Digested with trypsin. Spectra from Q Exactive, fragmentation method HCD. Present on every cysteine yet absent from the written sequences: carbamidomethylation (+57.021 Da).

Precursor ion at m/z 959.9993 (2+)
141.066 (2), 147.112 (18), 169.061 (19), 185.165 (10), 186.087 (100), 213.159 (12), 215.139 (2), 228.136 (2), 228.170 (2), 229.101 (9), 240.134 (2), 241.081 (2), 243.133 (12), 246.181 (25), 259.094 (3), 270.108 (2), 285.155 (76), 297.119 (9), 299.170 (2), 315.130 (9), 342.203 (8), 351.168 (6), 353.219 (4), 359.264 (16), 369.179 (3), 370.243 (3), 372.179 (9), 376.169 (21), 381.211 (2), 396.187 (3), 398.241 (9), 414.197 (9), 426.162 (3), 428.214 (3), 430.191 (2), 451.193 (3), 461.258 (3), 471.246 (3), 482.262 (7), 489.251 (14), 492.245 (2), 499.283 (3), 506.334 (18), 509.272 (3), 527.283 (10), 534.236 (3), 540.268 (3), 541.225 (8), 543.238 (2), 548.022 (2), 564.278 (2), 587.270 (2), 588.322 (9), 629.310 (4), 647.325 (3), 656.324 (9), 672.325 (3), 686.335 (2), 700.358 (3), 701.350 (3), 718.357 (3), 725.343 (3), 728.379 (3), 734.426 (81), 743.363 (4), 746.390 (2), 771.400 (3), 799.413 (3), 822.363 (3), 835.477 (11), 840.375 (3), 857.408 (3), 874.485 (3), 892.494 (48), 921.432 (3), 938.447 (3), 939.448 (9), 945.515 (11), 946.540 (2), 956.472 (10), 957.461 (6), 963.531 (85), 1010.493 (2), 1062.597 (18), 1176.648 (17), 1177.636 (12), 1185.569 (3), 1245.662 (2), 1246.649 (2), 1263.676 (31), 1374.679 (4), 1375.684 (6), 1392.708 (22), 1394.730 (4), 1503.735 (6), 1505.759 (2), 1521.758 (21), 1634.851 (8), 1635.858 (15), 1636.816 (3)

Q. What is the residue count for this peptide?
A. A total of 18 residues.

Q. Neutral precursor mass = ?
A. (m/z − 1.00728) × 2 = 1917.984 Da.

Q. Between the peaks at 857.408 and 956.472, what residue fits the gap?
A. Delta = 99.064; match: valine (V) (residue mass 99.068).

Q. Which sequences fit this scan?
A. GQVLEESNVAGTPMFIVK, 0.99

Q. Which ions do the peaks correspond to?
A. 186.087 (b2) | 963.531 (y9) | 734.426 (y6) | 285.155 (b3) | 892.494 (y8) | 1263.676 (y12) | 246.181 (y2) | 1392.708 (y13) | 1521.758 (y14) | 376.169 (internal PMF) | 169.061 (b2-NH3) | 1062.597 (y10) | 506.334 (y4) | 147.112 (y1) | 1176.648 (y11) | 359.264 (y3) | 1635.858 (y15 13C) | 489.251 (internal PMFI) | 243.133 (internal LE) | 213.159 (internal VL) | 945.515 (y9-H2O) | 835.477 (y7) | 527.283 (b5) | 956.472 (b9) | 185.165 (internal VL-CO) | 939.448 (b9-NH3) | 656.324 (b6) | 229.101 (internal PM) | 588.322 (internal PMFIV) | 398.241 (b4) | 372.179 (internal LEE) | 342.203 (internal VLE) | 1634.851 (y15) | 482.262 (y9²⁺) | 1375.684 (y13-NH3) | 1503.735 (y14-H2O) | 743.363 (b7) | 874.485 (y8-H2O) | 499.283 (a5) | 259.094 (internal EE) | 857.408 (b8) | 840.375 (b8-NH3) | 471.246 (internal VLEE) | 370.243 (a4) | 509.272 (b5-H2O) | 938.447 (b9-H2O) | 725.343 (b7-H2O) | 1185.569 (b12) | 1246.649 (y12-NH3) | 228.136 (internal QV) | 430.191 (internal ESNV) | 1245.662 (y12-H2O) | 1010.493 (b10-NH3) | 241.081 (internal EE-H2O) | 381.211 (b4-NH3) | 215.139 (internal LE-CO) | 228.170 (y2-H2O)

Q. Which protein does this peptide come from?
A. Tr-type G domain-containing protein (NEMVEDRAFT_v1g162182, A7RSB9), residues 741 to 758 (other genes whose proteins hold it: 1).

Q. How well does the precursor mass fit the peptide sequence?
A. m/z calculated: 960.0008. Resulting error: -1.5 ppm.